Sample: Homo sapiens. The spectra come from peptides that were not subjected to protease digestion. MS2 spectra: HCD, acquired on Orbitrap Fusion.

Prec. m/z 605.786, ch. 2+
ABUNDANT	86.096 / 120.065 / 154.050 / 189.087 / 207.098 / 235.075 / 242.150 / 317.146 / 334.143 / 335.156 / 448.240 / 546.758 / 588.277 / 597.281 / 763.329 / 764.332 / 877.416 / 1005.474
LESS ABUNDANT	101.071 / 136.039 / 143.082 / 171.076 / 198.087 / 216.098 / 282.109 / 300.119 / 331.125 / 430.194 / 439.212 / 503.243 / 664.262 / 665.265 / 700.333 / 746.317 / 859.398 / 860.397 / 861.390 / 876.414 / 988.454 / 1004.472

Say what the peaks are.
- y2, 207.10
- b2, 235.08
- immonium L/I, 86.10
- y2-H2O, 189.09
- b7, 763.33
- y3, 335.16
- y1, 120.07
- y3-H2O, 317.15
- internal-IQ, 242.15
- y4, 448.24
- b3, 334.14
- b2-CH4SO, 171.08
- immonium Q, 101.07
- internal-VSEN, 430.19
- y8-NH3, 860.40
- b8, 876.41
- b6, 664.26
- internal-SEN, 331.13
- b9, 1004.47
- internal-QS, 216.10
- internal-QS-H2O, 198.09

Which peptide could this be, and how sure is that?
SM[Oxidation]VSENVIQST (near certain, 99%)

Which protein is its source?
Aminoacyl tRNA synthase complex-interacting multifunctional protein 1 (AIMP1, Q12904), residues 90 to 100.